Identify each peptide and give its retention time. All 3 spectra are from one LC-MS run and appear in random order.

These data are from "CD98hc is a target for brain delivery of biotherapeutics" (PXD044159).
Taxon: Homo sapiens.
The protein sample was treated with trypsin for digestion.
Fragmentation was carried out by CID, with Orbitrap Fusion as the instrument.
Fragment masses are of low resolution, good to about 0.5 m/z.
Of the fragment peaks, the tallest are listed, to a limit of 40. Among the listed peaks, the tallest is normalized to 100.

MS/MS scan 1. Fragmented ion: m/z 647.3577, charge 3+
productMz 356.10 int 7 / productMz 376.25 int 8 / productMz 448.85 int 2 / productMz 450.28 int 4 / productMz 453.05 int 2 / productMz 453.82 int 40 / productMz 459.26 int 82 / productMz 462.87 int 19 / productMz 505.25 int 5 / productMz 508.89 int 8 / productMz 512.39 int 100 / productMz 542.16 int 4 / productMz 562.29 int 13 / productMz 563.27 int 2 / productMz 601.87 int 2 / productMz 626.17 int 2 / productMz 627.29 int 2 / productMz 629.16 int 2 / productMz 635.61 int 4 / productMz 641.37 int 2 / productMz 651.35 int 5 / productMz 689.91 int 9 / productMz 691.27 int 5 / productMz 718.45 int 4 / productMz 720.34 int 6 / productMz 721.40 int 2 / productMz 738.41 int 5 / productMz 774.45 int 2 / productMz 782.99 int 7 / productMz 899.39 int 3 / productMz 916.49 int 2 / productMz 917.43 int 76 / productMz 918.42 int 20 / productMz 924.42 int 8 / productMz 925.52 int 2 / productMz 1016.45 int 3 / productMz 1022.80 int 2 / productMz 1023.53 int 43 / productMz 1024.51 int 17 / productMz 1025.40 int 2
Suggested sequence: [TMT6plex]-GPPAVSWVPEEGEK[TMT6plex] - 99%
Fragment annotation:
y(1) 376.25
b(7)-H2O++ 453.82
y(6)++ 459.26
b(7)++ 462.87
y(2) 505.25
y(7)++ 508.89
b(8)++ 512.39
y(3) 562.29
y(3) isotope 563.27
y(8)++ 601.87
b(5) 651.35
b(11)++ 689.91
y(4) 691.27
b(12)++ 718.45
b(6)-H2O 720.34
b(6)-H2O isotope 721.40
b(6) 738.41
b(13)++ 782.99
y(6)-H2O 899.39
y(6) 917.43
y(6) isotope 918.42
b(7) 924.42
b(7) isotope 925.52
y(7) 1016.45
b(8) 1023.53
b(8) isotope 1024.51
Retention time: 101.6 min

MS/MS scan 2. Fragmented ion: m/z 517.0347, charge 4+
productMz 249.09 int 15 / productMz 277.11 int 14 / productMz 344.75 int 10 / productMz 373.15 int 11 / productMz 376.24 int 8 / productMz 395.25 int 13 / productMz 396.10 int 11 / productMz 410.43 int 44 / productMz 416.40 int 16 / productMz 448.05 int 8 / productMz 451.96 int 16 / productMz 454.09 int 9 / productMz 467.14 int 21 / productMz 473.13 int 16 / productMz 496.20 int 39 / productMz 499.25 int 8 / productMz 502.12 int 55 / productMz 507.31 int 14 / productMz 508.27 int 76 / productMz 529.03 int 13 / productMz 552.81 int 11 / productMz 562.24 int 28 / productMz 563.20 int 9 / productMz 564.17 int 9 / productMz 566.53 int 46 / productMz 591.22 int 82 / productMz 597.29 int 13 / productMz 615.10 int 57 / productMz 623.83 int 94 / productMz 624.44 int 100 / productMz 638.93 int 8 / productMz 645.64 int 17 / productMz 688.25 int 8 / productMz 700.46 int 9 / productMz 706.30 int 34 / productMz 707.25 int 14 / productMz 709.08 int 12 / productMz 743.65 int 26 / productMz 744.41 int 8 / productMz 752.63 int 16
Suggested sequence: IYDAVSGIDTQIIYHK[TMT6plex] - 99%
Fragment annotation:
a(2) 249.09
b(2) 277.11
y(1) 376.24
y(4)++ 395.25
b(8)++ 410.43
y(8)+++ 416.40
y(5)++ 451.96
y(9)+++ 454.09
y(10)+++ 473.13
y(11)+++ 502.12
b(5) 562.24
b(5) isotope 563.20
y(7)++ 566.53
y(14)+++ 597.29
y(8)++ 623.83
b(12)++ 638.93
b(7)-H2O 688.25
b(7) 706.30
b(7) isotope 707.25
y(10)++ 709.08
y(11)++ 752.63
Retention time: 106.0 min

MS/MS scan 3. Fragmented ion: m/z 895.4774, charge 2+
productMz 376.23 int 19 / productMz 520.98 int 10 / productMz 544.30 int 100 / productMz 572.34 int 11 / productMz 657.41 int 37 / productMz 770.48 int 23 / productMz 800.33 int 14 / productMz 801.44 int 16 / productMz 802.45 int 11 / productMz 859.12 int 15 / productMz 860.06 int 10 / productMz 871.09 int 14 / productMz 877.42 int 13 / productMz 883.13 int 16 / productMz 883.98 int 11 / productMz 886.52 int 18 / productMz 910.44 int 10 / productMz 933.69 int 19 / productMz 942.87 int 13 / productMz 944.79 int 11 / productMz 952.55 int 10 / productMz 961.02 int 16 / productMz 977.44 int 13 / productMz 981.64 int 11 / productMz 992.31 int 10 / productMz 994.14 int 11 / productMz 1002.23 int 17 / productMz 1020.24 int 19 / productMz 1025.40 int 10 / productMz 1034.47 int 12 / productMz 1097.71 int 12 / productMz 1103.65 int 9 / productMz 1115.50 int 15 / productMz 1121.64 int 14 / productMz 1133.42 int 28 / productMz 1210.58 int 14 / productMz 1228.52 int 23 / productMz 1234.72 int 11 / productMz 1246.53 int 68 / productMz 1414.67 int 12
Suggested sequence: DYGGYLSTYILPAK[TMT6plex] - 99%
Fragment annotation:
y(1) 376.23
y(3) 544.30
y(4) 657.41
y(5) 770.48
prec-H2O++ 886.52
y(6) 933.69
b(9) 1020.24
y(7) 1034.47
y(8)-H2O 1103.65
b(10)-H2O 1115.50
y(8) 1121.64
b(10) 1133.42
b(11)-H2O 1228.52
y(9) 1234.72
b(11) 1246.53
b(13) 1414.67
Retention time: 146.9 min